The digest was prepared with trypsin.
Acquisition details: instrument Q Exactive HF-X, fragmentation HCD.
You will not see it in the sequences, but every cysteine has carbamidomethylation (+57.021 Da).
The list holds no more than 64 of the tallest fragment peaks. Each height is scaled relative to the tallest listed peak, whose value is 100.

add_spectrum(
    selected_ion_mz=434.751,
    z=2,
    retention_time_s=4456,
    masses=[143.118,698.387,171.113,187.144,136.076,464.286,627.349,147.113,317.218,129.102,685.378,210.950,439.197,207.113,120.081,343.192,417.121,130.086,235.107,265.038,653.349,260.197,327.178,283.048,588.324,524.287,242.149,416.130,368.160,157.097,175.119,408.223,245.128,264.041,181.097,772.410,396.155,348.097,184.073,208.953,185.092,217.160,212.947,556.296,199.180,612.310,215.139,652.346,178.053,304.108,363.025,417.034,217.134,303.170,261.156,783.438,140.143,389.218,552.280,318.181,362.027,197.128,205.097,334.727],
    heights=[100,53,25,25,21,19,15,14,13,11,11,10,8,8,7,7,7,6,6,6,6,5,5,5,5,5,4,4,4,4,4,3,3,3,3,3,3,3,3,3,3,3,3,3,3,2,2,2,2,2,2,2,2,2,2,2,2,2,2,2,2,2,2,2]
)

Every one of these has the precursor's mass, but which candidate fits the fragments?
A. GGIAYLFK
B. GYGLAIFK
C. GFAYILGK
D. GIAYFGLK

Option D. Match counts for b and y ions: 1 for A, 1 for B, 5 for C and 9 for D.

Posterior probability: 99%
What each peak is: {"147.113": "y1", "260.197": "y2", "317.218": "y3", "464.286": "y4", "627.349": "y5", "698.387": "y6", "171.113": "b2", "242.149": "b3", "552.280": "b5", "129.102": "y1-H2O", "130.086": "y1-NH3", "143.118": "a2", "524.287": "a5", "205.097": "int FG", "207.113": "int AY-CO", "235.107": "int AY", "318.181": "int FGL", "368.160": "int YFG", "439.197": "int AYFG", "120.081": "F immonium", "136.076": "Y immonium"}